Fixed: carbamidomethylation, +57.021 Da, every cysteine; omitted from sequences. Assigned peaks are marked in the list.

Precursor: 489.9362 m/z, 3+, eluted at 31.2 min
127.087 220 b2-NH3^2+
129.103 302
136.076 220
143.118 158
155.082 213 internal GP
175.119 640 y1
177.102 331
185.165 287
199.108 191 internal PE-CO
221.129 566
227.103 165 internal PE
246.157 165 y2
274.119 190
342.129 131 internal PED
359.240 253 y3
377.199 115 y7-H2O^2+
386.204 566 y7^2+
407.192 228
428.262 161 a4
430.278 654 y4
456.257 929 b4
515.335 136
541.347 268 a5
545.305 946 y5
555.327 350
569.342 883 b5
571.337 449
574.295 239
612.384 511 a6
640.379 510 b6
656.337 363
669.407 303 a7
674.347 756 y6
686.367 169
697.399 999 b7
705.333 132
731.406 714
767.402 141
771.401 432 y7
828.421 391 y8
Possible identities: {"RLGELAGPEDALAR": 0.99}
Modifications: none; Molecular formula: C62H106N20O21; Error: +1.8 ppm; Matched intensity: 68%; Cleavages seen: 10 of 13; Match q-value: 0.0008; Neutral mass: 1466.787 Da

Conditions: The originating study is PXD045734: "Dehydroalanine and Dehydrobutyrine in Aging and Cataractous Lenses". The biological material was derived from Homo sapiens. Experimental condition: material: lens fiber cells; extract: urea-insoluble fraction. Cleavage enzyme: trypsin. Instrument used: Q Exactive. Fragmentation used: HCD.